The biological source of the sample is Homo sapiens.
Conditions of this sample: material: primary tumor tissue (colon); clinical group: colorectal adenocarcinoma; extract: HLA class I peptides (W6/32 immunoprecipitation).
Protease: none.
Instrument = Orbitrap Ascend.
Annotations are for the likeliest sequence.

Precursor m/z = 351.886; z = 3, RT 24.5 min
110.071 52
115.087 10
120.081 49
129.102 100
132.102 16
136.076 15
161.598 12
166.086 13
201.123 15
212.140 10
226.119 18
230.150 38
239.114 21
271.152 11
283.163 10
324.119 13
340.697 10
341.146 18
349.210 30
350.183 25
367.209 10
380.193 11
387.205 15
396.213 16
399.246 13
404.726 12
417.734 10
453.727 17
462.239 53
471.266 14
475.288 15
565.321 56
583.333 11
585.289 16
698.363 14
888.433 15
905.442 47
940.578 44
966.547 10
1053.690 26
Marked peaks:
m/z 132.102: y1
m/z 475.288: y4
m/z 230.150: b2
m/z 367.209: b3
m/z 212.140: b2-H2O
m/z 350.183: b3-NH3
m/z 110.071: immonium H
Call: KTHLVTKNL 0.99
Molecular formula: C47H84N14O13
Theoretical neutral mass: 1052.6342 Da
Bonds covered: 4 of 8
Protein: Transcription factor Sp2 (SP2, Q02086)
Organism: Homo sapiens
Order not shown by the fragments: K1-T2, L4-V5, T6-N8